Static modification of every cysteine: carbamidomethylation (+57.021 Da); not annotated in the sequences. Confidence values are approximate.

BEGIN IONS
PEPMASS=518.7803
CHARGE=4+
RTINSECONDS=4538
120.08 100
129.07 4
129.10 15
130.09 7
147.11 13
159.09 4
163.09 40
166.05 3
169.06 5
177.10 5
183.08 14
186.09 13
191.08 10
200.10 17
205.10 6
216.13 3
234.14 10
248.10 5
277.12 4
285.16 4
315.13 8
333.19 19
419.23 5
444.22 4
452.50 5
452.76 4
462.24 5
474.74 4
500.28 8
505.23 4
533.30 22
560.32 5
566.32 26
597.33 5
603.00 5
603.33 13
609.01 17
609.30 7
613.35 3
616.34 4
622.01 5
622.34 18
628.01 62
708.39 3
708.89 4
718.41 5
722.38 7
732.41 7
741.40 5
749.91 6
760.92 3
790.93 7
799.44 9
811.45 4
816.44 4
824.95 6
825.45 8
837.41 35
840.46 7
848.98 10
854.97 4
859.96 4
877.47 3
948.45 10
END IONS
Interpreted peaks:
147.11  y1
234.14  y2
419.23  y4
749.91  y13^2
500.28  y13^3
799.44  y14^2
533.30  y14^3
848.98  y15^2
566.32  y15^3
609.01  y16^3
628.01  y17^3
191.08  b1
248.10  b2
708.39  b12^2
129.10  y1-H2O
130.09  y1-NH3
216.13  y2-H2O
741.40  y13-NH3^2
790.93  y14-NH3^2
840.46  y15-NH3^2
163.09  a1
186.09  int(GQ)
285.16  int(GQV)
120.08  imm. F
708.89  b12^2 M+1
ID: [Carbamyl]-FGQVVSTRILRDTHGQSK
Conf.: highly likely
Alternative assignments: none found
Modified residues: carbamylation on the N-terminus; Chemical formula: C88H146N30O28; Mass error: -0.1 ppm; Matched intensity: 59%; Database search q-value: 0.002; Species: Trichoplusia ni; Precursor neutral mass: 2071.092 Da; Residues whose order the peaks leave open: S6-D12, T13-H14, G15-Q16

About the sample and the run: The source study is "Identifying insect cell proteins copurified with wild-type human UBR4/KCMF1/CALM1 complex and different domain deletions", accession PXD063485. The biological source of the sample is Trichoplusia ni. Sample details: strain: High Five cells; material: purified recombinant human UBR4/KCMF1/CALM1 complex with copurified insect proteins; extract: HisTrap affinity and size-exclusion purification. The enzyme used for digestion was trypsin. MS/MS on Orbitrap Exploris 480, fragmentation by HCD.